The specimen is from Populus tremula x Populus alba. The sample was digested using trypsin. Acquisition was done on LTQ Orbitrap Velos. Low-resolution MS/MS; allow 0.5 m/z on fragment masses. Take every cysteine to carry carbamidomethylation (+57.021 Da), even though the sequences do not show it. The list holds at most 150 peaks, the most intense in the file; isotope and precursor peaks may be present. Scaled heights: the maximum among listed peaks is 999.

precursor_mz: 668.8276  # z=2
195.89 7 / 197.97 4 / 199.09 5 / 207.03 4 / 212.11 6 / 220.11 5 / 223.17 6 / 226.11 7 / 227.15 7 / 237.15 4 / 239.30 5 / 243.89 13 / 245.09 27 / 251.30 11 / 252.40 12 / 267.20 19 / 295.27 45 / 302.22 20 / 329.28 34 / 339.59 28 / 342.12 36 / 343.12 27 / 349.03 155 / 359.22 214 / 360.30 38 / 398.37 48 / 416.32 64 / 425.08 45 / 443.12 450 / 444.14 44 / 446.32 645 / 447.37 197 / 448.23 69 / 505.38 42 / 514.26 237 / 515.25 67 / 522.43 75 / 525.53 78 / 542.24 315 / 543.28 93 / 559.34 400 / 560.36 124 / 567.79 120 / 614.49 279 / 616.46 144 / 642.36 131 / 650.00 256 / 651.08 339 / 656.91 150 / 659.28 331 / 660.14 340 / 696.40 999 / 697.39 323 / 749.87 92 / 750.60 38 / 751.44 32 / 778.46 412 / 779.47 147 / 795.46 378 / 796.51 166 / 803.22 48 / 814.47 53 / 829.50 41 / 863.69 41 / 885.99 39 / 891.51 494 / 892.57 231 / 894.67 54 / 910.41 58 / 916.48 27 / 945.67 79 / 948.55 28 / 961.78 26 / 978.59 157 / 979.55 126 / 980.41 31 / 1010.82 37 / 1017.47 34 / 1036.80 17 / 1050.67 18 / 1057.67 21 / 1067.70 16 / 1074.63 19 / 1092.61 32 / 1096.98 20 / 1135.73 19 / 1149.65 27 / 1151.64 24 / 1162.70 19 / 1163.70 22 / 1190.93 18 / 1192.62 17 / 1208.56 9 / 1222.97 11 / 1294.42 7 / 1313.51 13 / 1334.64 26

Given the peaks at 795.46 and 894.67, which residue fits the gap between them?
They sit 99.21 apart, and that matches valine (V) (residue mass 99.07).

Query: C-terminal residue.
That is arginine (R).

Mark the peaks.
y3: 359.22
y4: 446.32
y5: 559.34
y6: 696.40
y6 2+: 349.03
y7: 795.46
y7 2+: 398.37
y8: 894.67
y9 2+: 505.38
b4: 443.12
b5: 542.24
b8: 891.51
b9: 978.59
y2-NH3: 245.09
y3-NH3: 342.12
b4-H2O: 425.08
a5: 514.26
b7 or y7-NH3: 778.46
parent-H2O 2+: 660.14
y3 isotope: 360.30
b4 isotope: 444.14
y4 isotope: 447.37
b5 isotope: 543.28
y5 isotope: 560.36
y6 isotope: 697.39
y7 isotope: 796.51
b8 isotope: 892.57

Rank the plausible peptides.
(-17.03)-QSEDVVHLSPSR - almost certain, 99%

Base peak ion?
mz=696.40; ion=y6; description=the last 6 residues (HLSPSR), charge 1+

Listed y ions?
y3, y4, y5, y6, y7, y8 and y9.

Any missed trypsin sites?
The peptide contains none.

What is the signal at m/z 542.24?
It is b5 at m/z 542.24: the first 5 residues (QSEDV), charge 1+.